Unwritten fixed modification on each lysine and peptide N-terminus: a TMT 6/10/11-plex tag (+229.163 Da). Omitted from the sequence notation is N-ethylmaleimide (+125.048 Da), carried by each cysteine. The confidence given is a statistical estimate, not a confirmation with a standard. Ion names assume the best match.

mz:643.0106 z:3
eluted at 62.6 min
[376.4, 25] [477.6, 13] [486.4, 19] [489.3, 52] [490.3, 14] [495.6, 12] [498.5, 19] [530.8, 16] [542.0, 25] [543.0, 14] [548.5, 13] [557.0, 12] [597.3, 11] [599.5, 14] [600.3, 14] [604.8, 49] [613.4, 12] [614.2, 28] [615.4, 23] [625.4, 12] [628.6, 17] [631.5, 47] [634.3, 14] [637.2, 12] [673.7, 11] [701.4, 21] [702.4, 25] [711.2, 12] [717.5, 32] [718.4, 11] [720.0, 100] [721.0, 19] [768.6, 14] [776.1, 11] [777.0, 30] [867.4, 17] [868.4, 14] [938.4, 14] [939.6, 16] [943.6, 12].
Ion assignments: y1 at 376.4, y2 at 489.3, y2 13C at 490.3, y6(2+) at 495.6, b7(2+) at 498.5, y7(2+) at 530.8, b8(2+) at 542.0, y3 at 717.5, y3 13C at 718.4, b10(2+) at 720.0, b4 at 768.6, y11(2+) at 776.1, b5 at 867.4, b6 at 938.4
Matches: {"M[Oxidation]YDLVAGSQCLK": 0.99}
Modifications: oxidation on M1
Molecular formula: C79[13C]8H141N17[15N]2O25S2
Monoisotopic mass: 1925.9997 Da
Precursor error: +5.3 ppm
Cleavages seen: 9 of 11
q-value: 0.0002
Source protein: Glycerol-3-phosphate dehydrogenase, mitochondrial (Gpd2, Q64521)
Residues: 179-190
Organism: Mus musculus
Neutral mass: 1926.010 Da
Stretches of unproven order: Y2-L4

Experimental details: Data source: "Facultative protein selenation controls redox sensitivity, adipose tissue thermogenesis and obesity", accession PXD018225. Origin (species): Mus musculus. Proteins were cut into peptides with trypsin. Acquisition details: instrument LTQ Orbitrap Velos, fragmentation CID. Fragments were measured at unit resolution, so match them within 0.5 m/z.